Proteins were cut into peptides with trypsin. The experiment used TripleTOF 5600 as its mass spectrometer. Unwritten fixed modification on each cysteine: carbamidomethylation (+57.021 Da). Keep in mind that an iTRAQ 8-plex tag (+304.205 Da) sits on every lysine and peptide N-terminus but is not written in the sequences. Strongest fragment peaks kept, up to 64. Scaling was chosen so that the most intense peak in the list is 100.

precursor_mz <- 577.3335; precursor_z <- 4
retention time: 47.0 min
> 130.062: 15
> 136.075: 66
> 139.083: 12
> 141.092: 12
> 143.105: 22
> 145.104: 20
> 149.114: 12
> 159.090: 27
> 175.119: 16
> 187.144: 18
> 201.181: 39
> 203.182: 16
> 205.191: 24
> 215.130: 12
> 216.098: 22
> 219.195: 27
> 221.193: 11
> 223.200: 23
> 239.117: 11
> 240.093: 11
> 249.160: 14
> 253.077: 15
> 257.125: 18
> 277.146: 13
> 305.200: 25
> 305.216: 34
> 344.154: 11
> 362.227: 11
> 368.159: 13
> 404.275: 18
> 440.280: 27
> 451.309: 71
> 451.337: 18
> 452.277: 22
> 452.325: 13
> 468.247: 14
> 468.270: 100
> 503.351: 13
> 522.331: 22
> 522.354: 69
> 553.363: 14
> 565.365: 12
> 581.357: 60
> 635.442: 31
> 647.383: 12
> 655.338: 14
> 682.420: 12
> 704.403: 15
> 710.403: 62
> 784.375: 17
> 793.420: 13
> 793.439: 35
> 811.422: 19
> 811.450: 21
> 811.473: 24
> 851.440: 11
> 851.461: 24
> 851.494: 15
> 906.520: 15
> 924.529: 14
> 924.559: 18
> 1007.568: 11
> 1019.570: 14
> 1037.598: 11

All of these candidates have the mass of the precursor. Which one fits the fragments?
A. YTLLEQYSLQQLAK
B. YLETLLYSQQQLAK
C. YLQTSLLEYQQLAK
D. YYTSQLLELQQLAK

YLETLLYSQQQLAK, listed as B.

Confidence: very high
Peak annotations: immonium Y (136.08); int. SQQ (344.15); a1 (440.28); b1 (468.27); y2 (522.35); a2 (553.36); b2 (581.36); y3 (635.44); b3 (710.40); b4-H2O (793.44); b4 (811.45); b5-H2O (906.52); b5 (924.53)